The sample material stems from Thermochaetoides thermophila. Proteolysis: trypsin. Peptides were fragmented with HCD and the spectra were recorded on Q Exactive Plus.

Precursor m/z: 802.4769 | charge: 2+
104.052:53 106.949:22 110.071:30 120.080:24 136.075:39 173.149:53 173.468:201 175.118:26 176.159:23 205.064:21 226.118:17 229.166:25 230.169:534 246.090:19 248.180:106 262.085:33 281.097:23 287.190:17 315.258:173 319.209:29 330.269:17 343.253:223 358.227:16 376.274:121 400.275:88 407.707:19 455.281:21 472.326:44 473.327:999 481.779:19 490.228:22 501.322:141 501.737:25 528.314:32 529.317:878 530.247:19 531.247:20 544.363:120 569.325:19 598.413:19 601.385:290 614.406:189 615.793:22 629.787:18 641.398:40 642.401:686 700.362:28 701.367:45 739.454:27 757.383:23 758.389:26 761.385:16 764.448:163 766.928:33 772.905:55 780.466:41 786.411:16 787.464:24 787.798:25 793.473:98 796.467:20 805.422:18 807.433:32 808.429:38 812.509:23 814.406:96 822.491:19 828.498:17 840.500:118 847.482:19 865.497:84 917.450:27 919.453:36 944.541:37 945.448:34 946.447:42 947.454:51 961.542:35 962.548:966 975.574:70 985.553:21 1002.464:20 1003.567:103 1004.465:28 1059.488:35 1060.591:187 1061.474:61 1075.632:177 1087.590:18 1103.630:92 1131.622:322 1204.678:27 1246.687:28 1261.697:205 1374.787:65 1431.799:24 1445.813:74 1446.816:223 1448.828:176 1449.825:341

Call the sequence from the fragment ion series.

The precursor ion at m/z 802.4769 carries charge 2+, so its neutral mass is 1602.939 Da.

y series from the C-terminal end, starting value H2O + H+ (19.018):
y1 376.274: +357.256 = K(+229.16)
y2 473.327: +97.053 = P
y3 544.363: +71.036 = A
y4 601.385: +57.022 = G
y5 764.448: +163.063 = Y
y6 865.497: +101.049 = T
y7 962.548: +97.051 = P
y8 1075.632: +113.084 = L/I
y9 1204.678: +129.046 = E
y10 1261.697: +57.019 = G
MH+ exceeds the last y ion by 342.25, corresponding to L/I with the terminal +229.16

In the b series, reading runs from the N-terminus and begins at a proton (1.007):
b1 343.253: +342.246 = L/I with the terminal +229.16
b2 400.275: +57.022 = G
b3 529.317: +129.042 = E
b4 642.401: +113.084 = L/I
b5 739.454: +97.053 = P
b6 840.500: +101.046 = T
b7 1003.567: +163.067 = Y
b8 1060.591: +57.024 = G
b9 1131.622: +71.031 = A
MH+ less water exceeds the last b ion by 454.31, corresponding to maybe K(+229.16) + P; order not shown

The matching sequence is [TMT6plex]-IGELPTYGAPK[TMT6plex], which has a calculated mass of 1602.939 Da. Note that the steps do not separate L from I.

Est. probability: 0.99
Explained peaks:
Y immonium	136.075
internal GAP	226.118
intact tag	230.169
a1	315.258
b1	343.253
y1	376.274
b2	400.275
y2	473.327
y7²⁺	481.779
internal PTYGA	490.228
a3	501.322
b3	529.317
y3	544.363
y4	601.385
a4	614.406
b4	642.401
b5	739.454
y5	764.448
precursor-H2O²⁺	793.473
a6	812.509
b6-H2O	822.491
b6	840.500
y6-H2O	847.482
y6	865.497
y7-H2O	944.541
y7	962.548
a7	975.574
b7-H2O	985.553
b7	1003.567
b8	1060.591
y8	1075.632
a9	1103.630
b9	1131.622
y9	1204.678
y10	1261.697